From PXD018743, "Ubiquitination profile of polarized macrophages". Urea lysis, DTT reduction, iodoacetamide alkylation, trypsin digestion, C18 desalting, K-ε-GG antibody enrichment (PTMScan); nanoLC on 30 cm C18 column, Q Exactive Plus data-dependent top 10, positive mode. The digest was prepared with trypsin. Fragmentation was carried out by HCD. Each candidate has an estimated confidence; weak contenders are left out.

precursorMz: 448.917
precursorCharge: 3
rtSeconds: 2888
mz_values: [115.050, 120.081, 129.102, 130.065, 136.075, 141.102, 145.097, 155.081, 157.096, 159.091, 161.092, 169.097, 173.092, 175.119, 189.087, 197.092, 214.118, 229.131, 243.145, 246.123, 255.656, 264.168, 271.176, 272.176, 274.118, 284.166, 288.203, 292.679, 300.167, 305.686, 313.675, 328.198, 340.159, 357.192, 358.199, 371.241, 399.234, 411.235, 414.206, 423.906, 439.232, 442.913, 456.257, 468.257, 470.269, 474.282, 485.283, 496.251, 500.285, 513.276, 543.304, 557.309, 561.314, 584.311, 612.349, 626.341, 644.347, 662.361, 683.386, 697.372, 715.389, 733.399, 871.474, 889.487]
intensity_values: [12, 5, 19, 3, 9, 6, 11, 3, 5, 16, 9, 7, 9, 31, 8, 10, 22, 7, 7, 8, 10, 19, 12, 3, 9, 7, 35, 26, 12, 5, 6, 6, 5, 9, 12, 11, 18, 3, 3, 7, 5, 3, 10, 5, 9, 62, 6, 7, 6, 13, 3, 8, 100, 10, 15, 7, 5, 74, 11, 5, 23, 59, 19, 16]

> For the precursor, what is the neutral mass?
1343.729 Da, the result of (m/z minus 1.00728) times 3.

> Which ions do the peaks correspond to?
y4 561.314
y5 662.361
y3 474.282
y6 733.399
y2 288.203
y1 175.119
y6-H2O 715.389
b2 214.118
GV-CO internal 129.102
K(+114.04)GV internal 399.234
y8 889.487
imm. W 159.091
b5 612.349
b4 513.276
y2-NH3 271.176
K(+114.04)G internal 300.167
y6-H2O^2 358.199
AT-CO internal 145.097
b6 683.386
b2-NH3 197.092
b3 456.257
K(+114.04)GVA internal 470.269
SW internal 274.118
AT internal 173.092
TS-CO internal 161.092
TS internal 189.087
y9-H2O^2 557.309
SW-CO internal 246.123
y3-NH3^2 229.131
b4-NH3 496.251
a4 485.283
b3-NH3 439.232
GV internal 157.096
y5-H2O 644.347
y4-H2O 543.304
precursor-H2O^3 442.913
NK(+114.04)G internal 414.206
AT-H2O internal 155.081

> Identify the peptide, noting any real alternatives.
#1 VNK(+114.04)GVATSWLR - 99%

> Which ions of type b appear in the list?
b2, b3, b4, b5 and b6.

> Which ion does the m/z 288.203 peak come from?
Peak m/z 288.203 -> y2: the last 2 residues (LR), charge 1+.

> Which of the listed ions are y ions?
y1, y2, y3, y4, y5, y6 and y8.